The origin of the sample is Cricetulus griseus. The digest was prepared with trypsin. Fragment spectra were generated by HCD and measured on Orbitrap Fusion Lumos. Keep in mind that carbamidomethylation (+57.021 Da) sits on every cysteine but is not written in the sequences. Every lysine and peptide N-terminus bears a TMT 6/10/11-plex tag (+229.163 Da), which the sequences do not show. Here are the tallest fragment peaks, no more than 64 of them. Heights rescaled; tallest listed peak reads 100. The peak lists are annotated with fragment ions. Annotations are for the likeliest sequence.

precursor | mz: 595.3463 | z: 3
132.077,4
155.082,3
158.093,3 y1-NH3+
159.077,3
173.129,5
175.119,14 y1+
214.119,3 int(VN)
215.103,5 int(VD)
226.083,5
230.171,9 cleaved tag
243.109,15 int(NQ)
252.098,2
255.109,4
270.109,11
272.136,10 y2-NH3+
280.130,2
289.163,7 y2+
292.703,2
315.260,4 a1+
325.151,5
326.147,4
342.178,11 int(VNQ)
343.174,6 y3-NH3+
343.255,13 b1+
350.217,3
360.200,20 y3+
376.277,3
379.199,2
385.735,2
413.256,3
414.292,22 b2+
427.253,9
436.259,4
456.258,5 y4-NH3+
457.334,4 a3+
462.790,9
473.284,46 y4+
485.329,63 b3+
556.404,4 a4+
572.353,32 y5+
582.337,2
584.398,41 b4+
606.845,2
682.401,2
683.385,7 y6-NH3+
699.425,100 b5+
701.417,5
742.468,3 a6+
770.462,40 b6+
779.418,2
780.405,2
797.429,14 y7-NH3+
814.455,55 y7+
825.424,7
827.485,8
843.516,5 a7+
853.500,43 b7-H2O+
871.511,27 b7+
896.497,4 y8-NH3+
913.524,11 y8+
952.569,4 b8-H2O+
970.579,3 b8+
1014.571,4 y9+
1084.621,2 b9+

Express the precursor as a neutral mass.
It comes to 1783.017 Da, via (m/z − 1.00728) × 3.

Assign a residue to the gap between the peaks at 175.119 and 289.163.
Delta = 114.044; match: asparagine (N) (residue mass 114.043).

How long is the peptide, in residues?
Residues: 15.

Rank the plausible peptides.
- LAAVDATVNQVLANR | 0.99

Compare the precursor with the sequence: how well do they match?
Error +0.9 ppm vs. calculated m/z 595.3458.

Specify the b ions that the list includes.
b1, b2, b3, b4, b5, b6, b7, b8 and b9.